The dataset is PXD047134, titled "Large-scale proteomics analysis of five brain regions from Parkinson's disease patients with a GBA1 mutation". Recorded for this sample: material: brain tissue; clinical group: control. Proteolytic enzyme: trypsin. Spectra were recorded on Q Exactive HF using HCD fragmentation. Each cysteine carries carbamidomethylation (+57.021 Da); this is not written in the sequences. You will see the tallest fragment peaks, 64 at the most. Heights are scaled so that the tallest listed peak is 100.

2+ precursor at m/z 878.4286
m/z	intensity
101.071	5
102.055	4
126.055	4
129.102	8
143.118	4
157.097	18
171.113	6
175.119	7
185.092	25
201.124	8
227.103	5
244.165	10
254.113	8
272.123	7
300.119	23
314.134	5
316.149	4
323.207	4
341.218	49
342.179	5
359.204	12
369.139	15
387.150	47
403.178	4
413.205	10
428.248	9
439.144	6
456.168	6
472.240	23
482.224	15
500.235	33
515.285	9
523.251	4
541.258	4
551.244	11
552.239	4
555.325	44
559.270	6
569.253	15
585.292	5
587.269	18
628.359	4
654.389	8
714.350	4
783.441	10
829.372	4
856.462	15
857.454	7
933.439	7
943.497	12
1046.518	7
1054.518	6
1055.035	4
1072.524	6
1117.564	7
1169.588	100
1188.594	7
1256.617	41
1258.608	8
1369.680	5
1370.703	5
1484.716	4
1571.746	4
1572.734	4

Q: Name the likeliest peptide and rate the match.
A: SPSDLSPESPMLSSPPK (99%)

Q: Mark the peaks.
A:
102.055,imm. E
129.102,y1-H2O
157.097,a2
185.092,b2
201.124,int(LS)
227.103,int(PE)
244.165,y2
254.113,b3-H2O
272.123,b3
300.119,int(PSD)
314.134,int(SPE)
316.149,int(SDL)
323.207,y3-H2O
341.218,y3
369.139,b4-H2O
387.150,b4
403.178,int(SDLS)
413.205,int(PSDL)
428.248,y4
472.240,y9²⁺
482.224,b5-H2O
500.235,b5
515.285,y5
559.270,a6
569.253,b6-H2O
585.292,y11²⁺
587.269,b6
628.359,y6
856.462,y8
943.497,y9
1054.518,y10-H2O
1072.524,y10
1169.588,y11
1256.617,y12
1369.680,y13
1484.716,y14
1571.746,y15

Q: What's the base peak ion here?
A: Peak m/z 1169.588 -> y11: the last 11 residues (PESPMLSSPPK), charge 1+.

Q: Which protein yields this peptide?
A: Stathmin-3 (STMN3, Q9NZ72), residues 60 to 76.

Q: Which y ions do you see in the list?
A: y2, y3, y4, y5, y6, y8, y9, y10, y11, y12, y13, y14 and y15.

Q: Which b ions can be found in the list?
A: b2, b3, b4, b5 and b6.